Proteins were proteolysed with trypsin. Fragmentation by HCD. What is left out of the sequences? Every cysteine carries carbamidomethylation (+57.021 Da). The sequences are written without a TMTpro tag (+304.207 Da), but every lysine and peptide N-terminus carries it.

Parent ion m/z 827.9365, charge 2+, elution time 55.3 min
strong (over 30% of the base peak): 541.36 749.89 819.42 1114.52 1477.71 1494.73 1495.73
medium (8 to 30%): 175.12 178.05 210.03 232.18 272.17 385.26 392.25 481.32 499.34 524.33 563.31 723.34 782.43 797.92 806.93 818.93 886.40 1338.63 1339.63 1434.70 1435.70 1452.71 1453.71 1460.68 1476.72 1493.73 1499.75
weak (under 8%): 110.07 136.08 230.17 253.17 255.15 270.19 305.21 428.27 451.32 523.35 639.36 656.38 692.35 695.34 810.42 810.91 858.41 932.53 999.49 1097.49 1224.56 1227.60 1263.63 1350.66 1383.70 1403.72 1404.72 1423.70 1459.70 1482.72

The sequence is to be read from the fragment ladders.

The precursor sits at m/z 827.9365 with charge 2+, so the neutral mass is 1653.858 Da.

y ladder as read from the C-terminus, with water plus a proton (19.018) as the base:
y1 175.12: +156.10 = R
y2 272.17: +97.05 = P
y3 428.27: +156.10 = R
y4 541.36: +113.09 = L/I
y5 656.38: +115.02 = D
y7 932.53: +276.15 = a gap, perhaps L/I + Y
y ion 1263.63: +331.10 = unidentified residues
Delta mass, final y ion to intact peptide (MH+): 391.24 = S with the terminal +304.21

Stepping through the b ions from the N-terminus, beginning from a proton (1.007):
b1 392.25: +391.24 = S with the terminal +304.21
b3 563.31: +171.06 = a gap, perhaps G + N
b4 723.34: +160.03 = C(+57.02)
b5 886.40: +163.06 = Y
b6 999.49: +113.09 = L/I
b7 1114.52: +115.03 = D
b8 1227.60: +113.08 = L/I
b9 1383.70: +156.10 = R
Between the last b ion and the whole peptide (MH+ - H2O): 253.16 = a gap, perhaps P + R

Combined: S[gap 171.06]CYLDLRPR. These steps give only the mass of each gap. Read L as L or I.

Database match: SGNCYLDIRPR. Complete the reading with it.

Gap 171.06 -> GN (171.064)
The whole peptide comes to 1653.858 Da, against 1653.858 measured.

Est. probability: 0.99
Marked peaks:
| m/z | ion |
|---|---|
| 136.08 | imm Y |
| 175.12 | y1 |
| 255.15 | y2-NH3 |
| 270.19 | int. IR |
| 272.17 | y2 |
| 305.21 | whole tag |
| 392.25 | b1 |
| 428.27 | y3 |
| 523.35 | y4-H2O |
| 524.33 | y4-NH3 |
| 541.36 | y4 |
| 563.31 | b3 |
| 639.36 | y5-NH3 |
| 656.38 | y5 |
| 692.35 | b9^2 |
| 695.34 | a4 |
| 723.34 | b4 |
| 818.93 | parent-H2O^2 |
| 819.42 | parent-NH3^2 |
| 858.41 | a5 |
| 886.40 | b5 |
| 932.53 | y7 |
| 999.49 | b6 |
| 1097.49 | b7-NH3 |
| 1114.52 | b7 |
| 1227.60 | b8 |
| 1263.63 | y10 |
| 1383.70 | b9 |